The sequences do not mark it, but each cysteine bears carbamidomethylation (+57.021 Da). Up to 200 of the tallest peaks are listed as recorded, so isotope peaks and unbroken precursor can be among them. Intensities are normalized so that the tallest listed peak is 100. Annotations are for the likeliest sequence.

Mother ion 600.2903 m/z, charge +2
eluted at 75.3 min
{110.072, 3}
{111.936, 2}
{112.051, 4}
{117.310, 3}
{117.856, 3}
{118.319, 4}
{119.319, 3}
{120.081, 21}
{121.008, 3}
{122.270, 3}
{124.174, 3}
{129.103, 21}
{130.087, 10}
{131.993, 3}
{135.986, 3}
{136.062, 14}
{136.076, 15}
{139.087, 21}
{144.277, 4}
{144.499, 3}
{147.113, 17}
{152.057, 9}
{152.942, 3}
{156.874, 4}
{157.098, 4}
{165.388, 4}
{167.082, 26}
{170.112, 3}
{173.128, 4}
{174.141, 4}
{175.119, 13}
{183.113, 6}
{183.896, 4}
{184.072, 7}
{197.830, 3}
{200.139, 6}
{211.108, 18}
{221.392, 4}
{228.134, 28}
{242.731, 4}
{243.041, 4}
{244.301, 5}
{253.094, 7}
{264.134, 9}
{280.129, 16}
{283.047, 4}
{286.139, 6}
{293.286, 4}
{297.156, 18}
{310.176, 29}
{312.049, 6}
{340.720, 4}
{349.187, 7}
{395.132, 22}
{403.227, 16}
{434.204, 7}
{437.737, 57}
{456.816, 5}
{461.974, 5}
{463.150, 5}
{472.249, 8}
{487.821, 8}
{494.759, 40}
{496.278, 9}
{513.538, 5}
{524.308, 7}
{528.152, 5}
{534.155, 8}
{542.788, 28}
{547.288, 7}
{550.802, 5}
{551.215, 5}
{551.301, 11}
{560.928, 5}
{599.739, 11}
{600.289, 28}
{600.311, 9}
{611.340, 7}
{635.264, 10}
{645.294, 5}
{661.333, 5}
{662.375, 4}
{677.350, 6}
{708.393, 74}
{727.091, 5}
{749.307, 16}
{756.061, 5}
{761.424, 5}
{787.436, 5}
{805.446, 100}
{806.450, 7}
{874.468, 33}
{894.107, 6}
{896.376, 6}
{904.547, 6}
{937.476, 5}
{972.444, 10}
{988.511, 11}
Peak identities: y(1) +K 147.113; y(2) +Y 310.176; y(4) +TI 524.308; y(5) +S 611.340; y(6) +P 708.393; y(7) +P 805.446; y(7)^2 403.227; y(8) +S[+79.9663] 972.444; b(2) +LN 228.134; b(3) +S[+79.9663] 395.132; y(1)-H2O 129.103; y(1)-NH3 130.087; y(7)-H2O 787.436; y(8)-H3PO4 874.468; y(8)-H3PO4^2 437.737; y(9)-H3PO4 988.511; y(9)-H3PO4^2 494.759; b(2)-NH3 211.108; b(3)-H3PO4 297.156; a(2) 200.139; precursor-H3PO4^2 551.301; precursor^2 600.289; internal PST 286.139; internal PPSTI 496.278; immonium Y 136.076; y(7)+i 806.450
Plausible peptides: {"LNS[+79.9663]PPSTIYK": "99%"}
Chemical formula: C51H83N12O19P
Theoretical neutral mass: 1198.5635 Da
Intensity explained: 56%
Bond coverage: 7 of 9
Precursor neutral mass: 1198.566 Da

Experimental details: Material from Mus musculus was analysed. Recorded for this sample: material: cerebellar neural progenitor cells (primary culture); extract: phosphopeptides. Protein digestion was performed with trypsin. Spectrometer: LTQ Orbitrap Elite.